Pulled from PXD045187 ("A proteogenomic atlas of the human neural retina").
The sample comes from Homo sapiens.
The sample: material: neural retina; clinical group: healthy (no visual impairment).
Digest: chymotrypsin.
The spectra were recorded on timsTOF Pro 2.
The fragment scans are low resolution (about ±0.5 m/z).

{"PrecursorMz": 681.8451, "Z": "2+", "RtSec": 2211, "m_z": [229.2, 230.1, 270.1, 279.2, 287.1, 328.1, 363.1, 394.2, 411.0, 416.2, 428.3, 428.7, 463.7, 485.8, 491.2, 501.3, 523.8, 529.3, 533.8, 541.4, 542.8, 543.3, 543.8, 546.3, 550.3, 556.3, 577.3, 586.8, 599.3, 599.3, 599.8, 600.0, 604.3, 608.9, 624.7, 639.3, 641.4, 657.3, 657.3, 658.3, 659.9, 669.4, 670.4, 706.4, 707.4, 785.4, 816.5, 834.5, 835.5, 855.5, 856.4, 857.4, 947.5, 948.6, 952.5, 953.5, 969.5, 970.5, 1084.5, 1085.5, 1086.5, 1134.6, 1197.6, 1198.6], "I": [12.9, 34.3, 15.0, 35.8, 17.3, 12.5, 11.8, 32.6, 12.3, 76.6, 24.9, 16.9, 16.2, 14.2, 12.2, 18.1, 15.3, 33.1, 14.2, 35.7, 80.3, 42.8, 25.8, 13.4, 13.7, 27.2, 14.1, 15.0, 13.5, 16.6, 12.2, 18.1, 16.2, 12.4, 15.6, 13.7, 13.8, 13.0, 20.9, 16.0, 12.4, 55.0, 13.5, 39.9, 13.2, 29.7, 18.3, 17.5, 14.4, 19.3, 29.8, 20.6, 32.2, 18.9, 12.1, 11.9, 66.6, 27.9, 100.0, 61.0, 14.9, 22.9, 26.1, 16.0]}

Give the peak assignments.
279.2 is y2, 394.2 is y3, 706.4 is y6, 834.5 is y7, 947.5 is y8, 230.1 is b2, 287.1 is b3, 416.2 is b4, 529.3 is b5, 657.3 is b6, 785.4 is b7, 856.4 is b8, 969.5 is b9, 1084.5 is b10, 542.8 is b10²⁺, 1197.6 is b11, 816.5 is y7-H2O, 270.1 is b3-NH3, 639.3 is b6-H2O, 952.5 is b9-NH3, 501.3 is a5, 707.4 is y6+i, 857.4 is b8+i, 948.6 is y8+i, 970.5 is b9+i, 1085.5 is b10+i, 1198.6 is b11+i

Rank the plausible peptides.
{"NDGELQKAIDLF": 0.99}

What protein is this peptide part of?
Putative protein FAM10A4 (ST13P4, Q8IZP2), residues 122 to 133; it is shared, with other genes numbering 2.